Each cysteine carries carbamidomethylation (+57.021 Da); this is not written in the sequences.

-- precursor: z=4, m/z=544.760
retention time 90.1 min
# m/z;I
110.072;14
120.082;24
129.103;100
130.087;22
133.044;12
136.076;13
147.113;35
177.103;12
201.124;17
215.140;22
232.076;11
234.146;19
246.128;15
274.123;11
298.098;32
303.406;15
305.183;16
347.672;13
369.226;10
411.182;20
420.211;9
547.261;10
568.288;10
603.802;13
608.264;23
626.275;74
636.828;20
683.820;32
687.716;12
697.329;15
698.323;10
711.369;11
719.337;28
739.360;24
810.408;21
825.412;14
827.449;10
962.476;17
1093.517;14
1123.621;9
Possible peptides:
#1 CHLTNIACLMHNKYDASK: confident
Mods: only the fixed ones; Formula: C91H146N28O28S3; Calculated mass: 2175.0023 Da; Intensity explained: 77%; Bonds covered: 14 of 17; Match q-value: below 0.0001; Measured neutral mass: 2175.011 Da; Order not fixed by the main ion series: C1-H2, T4-N5, K13-Y14
Fragment ions: 110.072 imm(H) | 129.103 y1-H2O | 130.087 y1-NH3 | 133.044 a1 | 136.076 imm(Y) | 147.113 y1 | 215.140 int LT | 232.076 int AC | 234.146 y2 | 246.128 int CL-CO | 274.123 int CL | 298.098 b2 | 305.183 y3 | 347.672 y6-NH3++ | 411.182 b3 | 420.211 y4 | 547.261 y9++ | 603.802 y10++ | 608.264 b5-H2O | 626.275 b5 | 683.820 y11++ | 711.369 y6 | 719.337 y12++ | 739.360 b6 | 825.412 y7 | 962.476 y8 | 1093.517 y9

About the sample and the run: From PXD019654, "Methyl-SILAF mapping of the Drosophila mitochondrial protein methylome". Sample: Drosophila melanogaster. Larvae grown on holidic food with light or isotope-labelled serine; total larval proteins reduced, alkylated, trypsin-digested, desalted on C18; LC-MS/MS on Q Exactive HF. Digestion: trypsin. The experiment used HCD for fragmentation.